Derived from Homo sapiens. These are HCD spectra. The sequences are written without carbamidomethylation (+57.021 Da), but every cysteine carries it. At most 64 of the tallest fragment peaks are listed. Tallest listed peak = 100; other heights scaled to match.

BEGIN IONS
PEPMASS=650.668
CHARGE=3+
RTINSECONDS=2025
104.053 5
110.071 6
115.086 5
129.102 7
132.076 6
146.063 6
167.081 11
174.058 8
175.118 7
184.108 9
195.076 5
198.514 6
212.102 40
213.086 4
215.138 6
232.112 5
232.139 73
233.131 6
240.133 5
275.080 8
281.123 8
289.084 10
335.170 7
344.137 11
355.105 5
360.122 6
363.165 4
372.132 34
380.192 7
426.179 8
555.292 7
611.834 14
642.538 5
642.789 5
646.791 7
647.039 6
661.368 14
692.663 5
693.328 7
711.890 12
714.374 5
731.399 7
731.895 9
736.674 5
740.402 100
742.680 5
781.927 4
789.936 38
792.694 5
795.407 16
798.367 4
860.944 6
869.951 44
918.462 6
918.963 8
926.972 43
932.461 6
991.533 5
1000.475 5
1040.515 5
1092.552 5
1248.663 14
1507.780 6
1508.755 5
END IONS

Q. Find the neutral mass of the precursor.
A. 1948.982 Da = 3 × (m/z − 1.00728).

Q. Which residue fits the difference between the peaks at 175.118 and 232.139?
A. The residue matching the gap of 57.021 is glycine (G), residue mass 57.021.

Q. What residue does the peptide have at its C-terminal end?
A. R (arginine).

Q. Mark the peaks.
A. 110.071: immonium H; 175.118: y1; 184.108: a2; 195.076: b2-NH3; 212.102: b2; 215.138: internal TL; 232.139: y2; 275.080: internal NC; 344.137: a3; 355.105: b3-NH3; 372.132: b3; 555.292: y10^2; 611.834: y11^2; 661.368: y12^2; 711.890: y13^2; 731.399: y14-H2O^2; 731.895: y14-NH3^2; 740.402: y14^2; 789.936: y15^2; 795.407: y7; 860.944: y16-H2O^2; 869.951: y16^2; 918.462: y17-NH3^2; 918.963: y17-NH3^2 isotope; 926.972: y17^2; 1092.552: y10-NH3

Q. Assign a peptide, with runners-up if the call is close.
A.
1. PNCVGTVLASRPHTLDGR: 0.99